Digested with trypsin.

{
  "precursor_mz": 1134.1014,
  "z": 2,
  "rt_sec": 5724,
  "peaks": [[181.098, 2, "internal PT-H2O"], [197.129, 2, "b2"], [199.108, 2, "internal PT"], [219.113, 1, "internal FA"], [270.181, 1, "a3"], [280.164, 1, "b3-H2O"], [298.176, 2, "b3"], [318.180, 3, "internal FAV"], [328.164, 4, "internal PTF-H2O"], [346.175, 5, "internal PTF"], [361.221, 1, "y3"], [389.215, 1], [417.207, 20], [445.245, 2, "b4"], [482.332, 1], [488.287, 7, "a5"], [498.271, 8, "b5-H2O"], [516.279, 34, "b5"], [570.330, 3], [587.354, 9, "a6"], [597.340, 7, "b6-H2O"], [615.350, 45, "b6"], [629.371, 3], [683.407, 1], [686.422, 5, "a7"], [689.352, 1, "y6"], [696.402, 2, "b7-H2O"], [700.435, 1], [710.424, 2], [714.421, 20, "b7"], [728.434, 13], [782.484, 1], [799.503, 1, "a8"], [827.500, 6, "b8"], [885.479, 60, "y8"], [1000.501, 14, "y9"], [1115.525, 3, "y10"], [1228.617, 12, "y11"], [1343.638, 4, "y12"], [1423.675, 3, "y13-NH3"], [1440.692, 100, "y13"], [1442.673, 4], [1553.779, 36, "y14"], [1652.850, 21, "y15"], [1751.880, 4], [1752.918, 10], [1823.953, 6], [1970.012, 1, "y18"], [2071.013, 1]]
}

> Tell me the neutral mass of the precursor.
2266.188 Da, which is the difference m/z − 1.00728 multiplied by 2.

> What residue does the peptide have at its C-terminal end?
Arginine (R).

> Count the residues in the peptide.
The peptide is 21 residues long.

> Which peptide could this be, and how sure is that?
VPTFAVVLPDLDDPVAQEVSR
Estimated probability: 99%
Also possible: -

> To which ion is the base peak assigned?
The ion at m/z 1440.692 is y13, corresponding to the last 13 residues (PDLDDPVAQEVSR), charge 1+.

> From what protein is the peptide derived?
Uncharacterized protein (SMACR_03978, A0A8S9A0S3), residues 1185 to 1205.